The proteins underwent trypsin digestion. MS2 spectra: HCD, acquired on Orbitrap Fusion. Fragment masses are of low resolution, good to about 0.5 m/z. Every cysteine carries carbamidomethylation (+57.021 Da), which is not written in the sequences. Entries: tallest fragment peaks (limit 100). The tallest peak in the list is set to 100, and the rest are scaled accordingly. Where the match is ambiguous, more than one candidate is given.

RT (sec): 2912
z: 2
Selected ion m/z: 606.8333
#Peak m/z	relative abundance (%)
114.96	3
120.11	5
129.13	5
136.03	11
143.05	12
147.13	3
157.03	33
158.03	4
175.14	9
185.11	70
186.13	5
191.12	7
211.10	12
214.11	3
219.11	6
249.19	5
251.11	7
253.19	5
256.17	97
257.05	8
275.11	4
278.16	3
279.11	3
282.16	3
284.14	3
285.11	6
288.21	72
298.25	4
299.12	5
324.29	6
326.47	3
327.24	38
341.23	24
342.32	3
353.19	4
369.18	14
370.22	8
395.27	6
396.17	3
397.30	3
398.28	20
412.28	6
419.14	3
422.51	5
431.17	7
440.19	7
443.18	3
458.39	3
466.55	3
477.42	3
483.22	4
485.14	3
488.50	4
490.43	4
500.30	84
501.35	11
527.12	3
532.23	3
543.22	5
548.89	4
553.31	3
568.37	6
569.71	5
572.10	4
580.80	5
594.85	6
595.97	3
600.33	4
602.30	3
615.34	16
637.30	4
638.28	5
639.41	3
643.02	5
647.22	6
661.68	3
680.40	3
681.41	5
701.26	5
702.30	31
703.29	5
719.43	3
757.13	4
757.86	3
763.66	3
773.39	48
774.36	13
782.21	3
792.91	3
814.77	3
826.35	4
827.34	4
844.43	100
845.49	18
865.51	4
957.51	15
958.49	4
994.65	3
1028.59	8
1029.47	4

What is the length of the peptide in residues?
It contains 12 residues.

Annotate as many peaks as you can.
175.14 (y1), 288.21 (y2), 500.30 (y4), 615.34 (y5), 702.30 (y6), 773.39 (y7), 844.43 (y8), 957.51 (y9), 1028.59 (y10), 185.11 (b2), 256.17 (b3), 369.18 (b4), 483.22 (y4-17), 341.23 (a4), 412.28 (a5), 157.03 (a2 or y1-18), 501.35 (y4 isotope), 703.29 (y6 isotope), 774.36 (y7 isotope), 845.49 (y8 isotope), 958.49 (y9 isotope), 1029.47 (y10 isotope)

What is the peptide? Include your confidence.
#1 LAAIAASDPDLR, probability 0.99